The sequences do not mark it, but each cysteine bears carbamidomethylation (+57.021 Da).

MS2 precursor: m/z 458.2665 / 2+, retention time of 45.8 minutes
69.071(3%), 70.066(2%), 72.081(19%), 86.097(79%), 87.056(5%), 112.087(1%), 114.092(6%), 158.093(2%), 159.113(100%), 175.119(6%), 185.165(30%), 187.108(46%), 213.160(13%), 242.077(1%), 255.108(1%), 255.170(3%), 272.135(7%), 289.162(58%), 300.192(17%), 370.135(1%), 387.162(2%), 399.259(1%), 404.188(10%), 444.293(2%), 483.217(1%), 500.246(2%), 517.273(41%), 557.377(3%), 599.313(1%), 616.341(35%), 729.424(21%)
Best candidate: SVIVLDNR, 99%
Chemical formula: C39H70N12O13
Calculated mass: 914.5185 Da
Precursor error: -0.1 ppm
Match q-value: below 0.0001
Neutral mass: 914.518 Da
Peak identities: 72.081 is imm V, 86.097 is imm L/I, 87.056 is imm N, 112.087 is imm R-17, 158.093 is y(1)-17, 159.113 is a(2), 175.119 is y(1), 185.165 is int(VI-28), 187.108 is b(2), 213.160 is int(VI), 272.135 is y(2)-17, 289.162 is y(2), 300.192 is b(3), 387.162 is y(3)-17, 399.259 is b(4), 404.188 is y(3), 500.246 is y(4)-17, 517.273 is y(4), 599.313 is y(5)-17, 616.341 is y(5), 729.424 is y(6)

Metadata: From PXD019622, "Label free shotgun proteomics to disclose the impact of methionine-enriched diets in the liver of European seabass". Organism of origin: Dicentrarchus labrax. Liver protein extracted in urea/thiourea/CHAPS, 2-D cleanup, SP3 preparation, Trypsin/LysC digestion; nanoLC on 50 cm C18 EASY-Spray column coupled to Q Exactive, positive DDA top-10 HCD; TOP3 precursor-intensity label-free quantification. Recorded for this sample: material: liver; time: 85 days of feeding. The sample was digested using trypsin. Instrument of acquisition: Q Exactive.